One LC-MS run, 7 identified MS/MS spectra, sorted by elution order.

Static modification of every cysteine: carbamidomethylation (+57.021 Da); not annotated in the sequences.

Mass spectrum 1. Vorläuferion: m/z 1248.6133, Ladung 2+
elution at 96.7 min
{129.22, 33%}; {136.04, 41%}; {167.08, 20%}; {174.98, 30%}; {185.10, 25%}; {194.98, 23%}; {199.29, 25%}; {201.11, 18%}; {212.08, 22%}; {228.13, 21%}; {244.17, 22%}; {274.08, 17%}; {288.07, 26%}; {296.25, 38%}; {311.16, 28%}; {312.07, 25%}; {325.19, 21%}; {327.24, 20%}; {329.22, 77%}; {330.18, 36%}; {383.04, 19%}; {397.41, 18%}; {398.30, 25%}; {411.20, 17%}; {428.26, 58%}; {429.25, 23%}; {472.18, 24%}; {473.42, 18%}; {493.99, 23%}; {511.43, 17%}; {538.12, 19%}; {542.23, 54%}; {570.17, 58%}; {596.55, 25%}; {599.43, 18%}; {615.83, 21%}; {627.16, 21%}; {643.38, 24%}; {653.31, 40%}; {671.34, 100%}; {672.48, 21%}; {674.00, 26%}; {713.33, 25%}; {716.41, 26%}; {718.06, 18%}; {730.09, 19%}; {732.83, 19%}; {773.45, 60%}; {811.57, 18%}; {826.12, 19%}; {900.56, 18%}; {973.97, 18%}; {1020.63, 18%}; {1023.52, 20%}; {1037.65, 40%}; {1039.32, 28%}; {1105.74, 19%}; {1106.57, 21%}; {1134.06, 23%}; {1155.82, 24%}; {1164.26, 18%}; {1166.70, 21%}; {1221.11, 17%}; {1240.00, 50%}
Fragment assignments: 174.98 y1+ +R; 329.22 y3+ +PG; 428.26 y4+ +V; 773.45 y7+ +VFV; 570.17 b5+; 671.34 b6+ +T; 311.16 y3-H2O+; 411.20 y4-NH3+; 653.31 b6-H2O+; 542.23 a5+; 643.38 a6+; 1240.00 precursor-H2O++; 136.04 immonium Y; 429.25 y4+ iso1; 672.48 b6+ iso1
Peptide matches: {"FLDGHTPAYDLTYNDVFVVPGR": "90%"}
Molecular formula: C116H166N28O34
Measured neutral mass: 2495.212 Da

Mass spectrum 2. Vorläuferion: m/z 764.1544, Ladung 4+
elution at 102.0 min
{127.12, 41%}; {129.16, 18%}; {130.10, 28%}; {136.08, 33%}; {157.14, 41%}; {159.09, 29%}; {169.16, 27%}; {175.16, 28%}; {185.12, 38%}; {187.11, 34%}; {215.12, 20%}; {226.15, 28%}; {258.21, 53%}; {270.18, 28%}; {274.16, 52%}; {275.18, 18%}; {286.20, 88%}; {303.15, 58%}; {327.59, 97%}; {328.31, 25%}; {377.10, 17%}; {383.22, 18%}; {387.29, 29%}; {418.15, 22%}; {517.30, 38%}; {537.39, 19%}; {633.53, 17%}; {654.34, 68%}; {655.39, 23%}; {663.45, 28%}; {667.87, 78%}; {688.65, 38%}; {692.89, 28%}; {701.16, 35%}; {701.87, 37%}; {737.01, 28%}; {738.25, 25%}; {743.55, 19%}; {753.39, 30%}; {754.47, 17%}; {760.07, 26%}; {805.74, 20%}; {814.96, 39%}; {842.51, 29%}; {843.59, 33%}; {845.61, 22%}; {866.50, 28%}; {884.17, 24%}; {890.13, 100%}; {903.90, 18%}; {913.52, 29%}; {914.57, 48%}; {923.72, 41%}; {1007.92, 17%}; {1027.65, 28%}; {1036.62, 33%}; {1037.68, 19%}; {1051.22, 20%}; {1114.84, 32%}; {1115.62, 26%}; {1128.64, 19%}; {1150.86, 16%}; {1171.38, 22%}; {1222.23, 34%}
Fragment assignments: 175.16 y1+ +R; 303.15 y3+ +GA; 418.15 y4+ +D; 517.30 y5+ +V; 654.34 y6+ +H; 753.39 y7+ +V; 866.50 y8+ +L; 1036.62 y10+ +GL; 701.87 y13++ +HDL; 737.01 y14++ +A; 805.74 y15++ +H; 537.39 y15+++; 1114.84 y20++; 743.55 y20+++; 1171.38 y21++ +I; 814.96 y22+++ +T; 890.13 y24+++ +PQ; 923.72 y25+++ +T; 286.20 b2+ +VW; 387.29 b3+ +T; 157.14 y1-H2O+; 258.21 a2+; 159.09 immonium W; 655.39 y6+ iso1; 754.47 y7+ iso1; 1037.68 y10+ iso1
Peptide matches: {"VWTPQTIKDFIDHAHDLGLLVHVDGAR": "99%"}
Molecular formula: C139H213N39O39
Measured neutral mass: 3052.588 Da

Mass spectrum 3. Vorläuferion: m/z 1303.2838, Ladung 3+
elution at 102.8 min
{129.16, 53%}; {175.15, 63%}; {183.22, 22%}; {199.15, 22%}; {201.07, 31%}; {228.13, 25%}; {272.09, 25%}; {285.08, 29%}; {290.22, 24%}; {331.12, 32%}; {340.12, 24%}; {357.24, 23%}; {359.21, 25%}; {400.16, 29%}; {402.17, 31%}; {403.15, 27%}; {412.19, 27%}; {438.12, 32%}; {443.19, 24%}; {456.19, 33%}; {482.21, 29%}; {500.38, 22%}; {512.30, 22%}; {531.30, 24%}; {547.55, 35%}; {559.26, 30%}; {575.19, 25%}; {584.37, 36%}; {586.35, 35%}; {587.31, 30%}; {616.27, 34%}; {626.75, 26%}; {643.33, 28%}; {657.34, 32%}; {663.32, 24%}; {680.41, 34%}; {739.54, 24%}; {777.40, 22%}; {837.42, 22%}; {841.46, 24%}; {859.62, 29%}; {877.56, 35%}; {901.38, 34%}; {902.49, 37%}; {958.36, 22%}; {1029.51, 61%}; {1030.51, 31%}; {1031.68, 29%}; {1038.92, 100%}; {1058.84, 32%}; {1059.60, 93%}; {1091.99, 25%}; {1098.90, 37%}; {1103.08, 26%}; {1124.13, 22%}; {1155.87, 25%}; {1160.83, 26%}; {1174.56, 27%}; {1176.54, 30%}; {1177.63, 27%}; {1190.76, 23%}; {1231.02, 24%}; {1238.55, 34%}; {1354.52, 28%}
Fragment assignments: 175.15 y1+ +R; 290.22 y2+ +D; 1029.51 y11+; 1176.54 y12+ +F; 657.34 y13++ +H; 1058.84 y21++; 331.12 b4+; 272.09 y2-H2O+; 412.19 b5-H2O+; 901.38 y9+ or b10+; 1030.51 y11+ iso1; 1177.63 y12+ iso1
Peptide matches: {"DSAGVASLISDAYRVDGDPSGVFVTDHFGAPGAETGVDR": "90%"}
Molecular formula: C168H255N47O61
Measured neutral mass: 3906.830 Da

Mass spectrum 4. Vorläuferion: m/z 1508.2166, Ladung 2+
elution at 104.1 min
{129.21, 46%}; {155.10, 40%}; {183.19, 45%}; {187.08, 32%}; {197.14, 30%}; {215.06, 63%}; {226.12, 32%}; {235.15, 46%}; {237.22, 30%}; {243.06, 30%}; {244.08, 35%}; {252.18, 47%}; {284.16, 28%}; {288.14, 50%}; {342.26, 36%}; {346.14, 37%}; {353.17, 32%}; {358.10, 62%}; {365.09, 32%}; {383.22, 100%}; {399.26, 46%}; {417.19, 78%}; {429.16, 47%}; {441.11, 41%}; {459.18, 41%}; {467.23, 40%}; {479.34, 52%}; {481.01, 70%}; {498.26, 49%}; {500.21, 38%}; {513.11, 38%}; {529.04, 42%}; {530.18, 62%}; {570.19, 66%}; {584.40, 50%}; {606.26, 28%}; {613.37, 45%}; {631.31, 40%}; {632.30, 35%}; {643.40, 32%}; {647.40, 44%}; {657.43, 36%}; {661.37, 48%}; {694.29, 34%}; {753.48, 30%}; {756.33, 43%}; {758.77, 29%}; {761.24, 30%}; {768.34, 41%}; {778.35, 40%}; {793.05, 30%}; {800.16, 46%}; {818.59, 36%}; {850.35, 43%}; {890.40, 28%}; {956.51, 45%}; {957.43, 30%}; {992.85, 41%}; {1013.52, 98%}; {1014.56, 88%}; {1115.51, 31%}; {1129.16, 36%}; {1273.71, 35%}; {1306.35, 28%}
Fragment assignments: 383.22 y3+ +HVK; 498.26 y4+ +D; 956.51 y8+; 1013.52 y9+ +G; 1273.71 y11+ +FI; 288.14 b3+ +ATD; 417.19 b4+ +E; 530.18 b5+ +L; 631.31 b6+ +T; 778.35 b7+ +F; 155.10 b2-H2O+; 957.43 y8+ iso1
Peptide matches: {"ATDELTFDDQSLEGGYFIGPTLFDHVK": "90%"}
Molecular formula: C137H199N31O46
Measured neutral mass: 3014.419 Da

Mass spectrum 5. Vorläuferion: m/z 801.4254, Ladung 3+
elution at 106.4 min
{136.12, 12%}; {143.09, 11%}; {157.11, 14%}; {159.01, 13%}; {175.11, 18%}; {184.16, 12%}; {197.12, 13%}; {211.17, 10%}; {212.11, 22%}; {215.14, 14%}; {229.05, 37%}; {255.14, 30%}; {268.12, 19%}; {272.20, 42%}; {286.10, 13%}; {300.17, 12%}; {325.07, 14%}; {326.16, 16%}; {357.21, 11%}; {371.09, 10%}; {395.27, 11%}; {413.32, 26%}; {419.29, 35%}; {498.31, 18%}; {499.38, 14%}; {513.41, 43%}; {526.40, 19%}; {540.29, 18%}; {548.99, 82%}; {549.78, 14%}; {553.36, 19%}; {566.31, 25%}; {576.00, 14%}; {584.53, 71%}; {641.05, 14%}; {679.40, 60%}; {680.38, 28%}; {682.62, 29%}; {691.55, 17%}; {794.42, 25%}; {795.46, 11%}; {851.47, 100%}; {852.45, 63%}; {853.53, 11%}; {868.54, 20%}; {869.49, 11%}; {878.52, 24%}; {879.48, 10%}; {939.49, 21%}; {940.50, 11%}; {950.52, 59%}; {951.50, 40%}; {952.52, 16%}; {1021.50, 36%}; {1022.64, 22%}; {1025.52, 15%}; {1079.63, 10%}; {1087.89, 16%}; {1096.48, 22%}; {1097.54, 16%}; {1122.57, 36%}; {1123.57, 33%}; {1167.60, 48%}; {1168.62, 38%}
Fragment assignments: 175.11 y1+ +R; 272.20 y2+ +P; 419.29 y3+ +F; 566.31 y4+ +F; 679.40 y5+ +I; 794.42 y6+ +D; 851.47 y7+ +G; 950.52 y8+ +V; 1021.50 y9+ +A; 1122.57 y10+ +T; 1087.89 y20++; 229.05 b2+ +NN; 326.16 b3+ +P; 553.36 b5+ +AR; 878.52 b8+ +PLD; 1025.52 b9+ +F; 513.41 b9++; 1096.48 b10+ +A; 548.99 b10++; 1167.60 b11+ +A; 584.53 b11++; 641.05 b12++ +L; 691.55 b13++ +T; 157.11 y1-H2O+; 255.14 y2-NH3+; 211.17 b2-H2O+; 212.11 b2-NH3+; 680.38 y5+ iso1; 795.46 y6+ iso1; 852.45 y7+ iso1; 879.48 b8+ iso1; 951.50 y8+ iso1; 1022.64 y9+ iso1; 1097.54 b10+ iso1; 1168.62 b11+ iso1
Peptide matches: {"NNPARPLDFAALTAVGDIFFPR": "99%"}
Molecular formula: C111H168N30O30
Measured neutral mass: 2401.254 Da

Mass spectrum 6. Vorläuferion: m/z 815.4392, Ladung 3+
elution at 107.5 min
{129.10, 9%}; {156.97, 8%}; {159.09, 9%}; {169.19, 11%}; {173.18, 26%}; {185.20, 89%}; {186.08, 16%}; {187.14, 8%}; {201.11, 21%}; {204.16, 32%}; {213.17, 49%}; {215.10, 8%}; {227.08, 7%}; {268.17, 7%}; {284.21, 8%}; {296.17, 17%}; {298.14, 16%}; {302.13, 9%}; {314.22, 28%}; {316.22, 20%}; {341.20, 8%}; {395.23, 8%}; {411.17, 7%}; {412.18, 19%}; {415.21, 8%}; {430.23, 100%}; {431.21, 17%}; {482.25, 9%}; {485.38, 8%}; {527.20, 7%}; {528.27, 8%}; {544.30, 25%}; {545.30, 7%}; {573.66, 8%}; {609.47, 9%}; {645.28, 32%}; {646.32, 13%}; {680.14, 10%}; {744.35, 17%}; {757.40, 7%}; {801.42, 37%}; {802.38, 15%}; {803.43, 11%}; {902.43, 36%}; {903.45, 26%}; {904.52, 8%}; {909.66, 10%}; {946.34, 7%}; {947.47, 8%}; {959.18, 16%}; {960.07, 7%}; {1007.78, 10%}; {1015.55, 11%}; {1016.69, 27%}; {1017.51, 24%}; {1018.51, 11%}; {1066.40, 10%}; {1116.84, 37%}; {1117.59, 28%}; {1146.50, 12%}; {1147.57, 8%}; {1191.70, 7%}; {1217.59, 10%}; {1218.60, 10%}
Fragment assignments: 204.16 y2+ +GK; 430.23 y4+ +PE; 544.30 y5+ +N; 645.28 y6+ +T; 744.35 y7+ +V; 801.42 y8+ +G; 902.43 y9+ +T; 1015.55 y10+ +L; 909.66 y17++; 959.18 y18++ +V; 1016.69 y19++ +D; 1066.40 y20++ +V; 1116.84 y21++ +T; 213.17 b2+ +LV; 314.22 b3+ +T; 528.27 b5+ +VD; 485.38 b9++; 680.14 b12++ +FLE; 129.10 y1-H2O+; 316.22 y3-NH3+; 412.18 y4-H2O+; 527.20 y5-NH3+; 296.17 b3-H2O+; 395.23 b4-H2O+; 185.20 a2+; 431.21 y4+ iso1; 545.30 y5+ iso1; 646.32 y6+ iso1; 802.38 y8+ iso1; 903.45 y9+ iso1
Peptide matches: {"LVTVDVADRFLEALTGVTNPEGK": "99%"}
Molecular formula: C108H178N28O36
Measured neutral mass: 2443.296 Da

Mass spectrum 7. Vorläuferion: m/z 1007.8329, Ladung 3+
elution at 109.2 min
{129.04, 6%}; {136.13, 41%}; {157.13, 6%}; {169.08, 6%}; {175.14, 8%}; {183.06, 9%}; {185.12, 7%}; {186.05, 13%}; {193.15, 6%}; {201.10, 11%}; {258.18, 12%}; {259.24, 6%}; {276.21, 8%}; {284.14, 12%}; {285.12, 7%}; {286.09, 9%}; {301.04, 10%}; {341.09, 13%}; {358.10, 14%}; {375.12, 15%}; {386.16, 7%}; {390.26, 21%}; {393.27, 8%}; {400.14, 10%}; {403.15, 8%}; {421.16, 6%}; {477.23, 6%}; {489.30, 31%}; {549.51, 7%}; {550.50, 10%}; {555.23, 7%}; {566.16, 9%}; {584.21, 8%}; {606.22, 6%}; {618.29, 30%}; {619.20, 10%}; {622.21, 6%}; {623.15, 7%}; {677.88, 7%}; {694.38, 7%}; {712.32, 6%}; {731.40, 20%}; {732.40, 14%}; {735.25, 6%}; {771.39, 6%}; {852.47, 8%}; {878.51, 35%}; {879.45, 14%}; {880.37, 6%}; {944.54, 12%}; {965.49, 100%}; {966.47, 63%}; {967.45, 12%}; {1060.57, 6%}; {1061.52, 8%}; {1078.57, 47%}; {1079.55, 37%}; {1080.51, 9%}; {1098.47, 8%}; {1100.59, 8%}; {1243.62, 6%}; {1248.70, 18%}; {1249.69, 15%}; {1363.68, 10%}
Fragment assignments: 175.14 y1+ +R; 276.21 y2+ +T; 390.26 y3+ +N; 489.30 y4+ +V; 618.29 y5+ +E; 731.40 y6+ +L; 878.51 y7+ +F; 965.49 y8+ +S; 1078.57 y9+ +I; 1248.70 y11+ +GL; 1363.68 y12+ +D; 201.10 b2+ +EA; 421.16 b4+ +GY; 584.21 b5+ +Y; 712.32 b7+ +GA; 1098.47 b11+; 157.13 y1-H2O+; 1060.57 y9-H2O+; 1061.52 y9-NH3+; 183.06 b2-H2O+; 403.15 b4-H2O+; 566.16 b5-H2O+; 694.38 b7-H2O+; 852.47 b9-H2O+; 1243.62 b12-H2O+; 393.27 a4+; 258.18 b3+ or y2-H2O+; 136.13 immonium Y; 619.20 y5+ iso1; 879.45 y7+ iso1; 966.47 y8+ iso1; 1079.55 y9+ iso1; 1249.69 y11+ iso1
Peptide matches: {"EAGYYGAGTVEYLVGQDGLISFLEVNTR": "99%"}
Molecular formula: C136H205N33O45
Measured neutral mass: 3020.477 Da

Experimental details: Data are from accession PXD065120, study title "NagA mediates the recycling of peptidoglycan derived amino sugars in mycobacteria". Sampled organism(s): Mycolicibacterium smegmatis. Conditions of this sample: material: whole cells; medium: Middlebrook 7H9; time: mid-exponential phase (OD600 0.8); genotype: nagA deletion mutant. The digestion used trypsin. Instrument | Orbitrap Fusion. Fragments were measured at unit resolution, so match them within 0.5 m/z.